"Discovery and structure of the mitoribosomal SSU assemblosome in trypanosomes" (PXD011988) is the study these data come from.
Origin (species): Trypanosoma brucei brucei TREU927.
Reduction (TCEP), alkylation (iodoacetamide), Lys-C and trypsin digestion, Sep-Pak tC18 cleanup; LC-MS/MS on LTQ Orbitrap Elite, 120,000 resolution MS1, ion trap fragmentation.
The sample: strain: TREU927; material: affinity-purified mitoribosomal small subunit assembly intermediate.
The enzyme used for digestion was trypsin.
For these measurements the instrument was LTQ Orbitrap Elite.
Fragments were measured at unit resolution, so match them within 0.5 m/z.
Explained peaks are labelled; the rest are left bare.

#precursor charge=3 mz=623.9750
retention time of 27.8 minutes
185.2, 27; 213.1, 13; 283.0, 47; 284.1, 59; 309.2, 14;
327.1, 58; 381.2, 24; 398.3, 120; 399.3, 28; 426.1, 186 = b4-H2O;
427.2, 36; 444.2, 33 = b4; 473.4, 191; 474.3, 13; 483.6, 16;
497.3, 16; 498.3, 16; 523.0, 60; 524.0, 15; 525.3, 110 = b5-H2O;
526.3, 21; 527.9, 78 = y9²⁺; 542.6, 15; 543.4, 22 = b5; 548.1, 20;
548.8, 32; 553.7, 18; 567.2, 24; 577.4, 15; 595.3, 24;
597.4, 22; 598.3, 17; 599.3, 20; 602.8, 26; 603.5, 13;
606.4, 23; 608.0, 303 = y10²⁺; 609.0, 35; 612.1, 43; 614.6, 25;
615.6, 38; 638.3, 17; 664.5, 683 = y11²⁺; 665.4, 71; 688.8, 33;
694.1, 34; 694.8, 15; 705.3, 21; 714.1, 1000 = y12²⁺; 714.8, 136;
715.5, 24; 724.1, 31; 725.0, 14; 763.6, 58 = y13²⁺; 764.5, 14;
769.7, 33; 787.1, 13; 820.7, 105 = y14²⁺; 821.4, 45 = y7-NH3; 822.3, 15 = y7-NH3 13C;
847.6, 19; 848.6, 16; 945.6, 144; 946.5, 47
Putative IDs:
1) ETNVVLC[Carbamidomethyl]TDDAHLVQR (prob. 0.99)
Modified residues: carbamidomethylation on C7
Elemental formula: C77H128N24O28S
Theoretical neutral mass: 1868.9051 Da
Intensity explained: 59%
Bonds covered: 6 of 15
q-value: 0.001
Source protein: Uncharacterized protein (Tb04.2L9.800, Q581S8)
Species: Trypanosoma brucei
Neutral mass: 1868.903 Da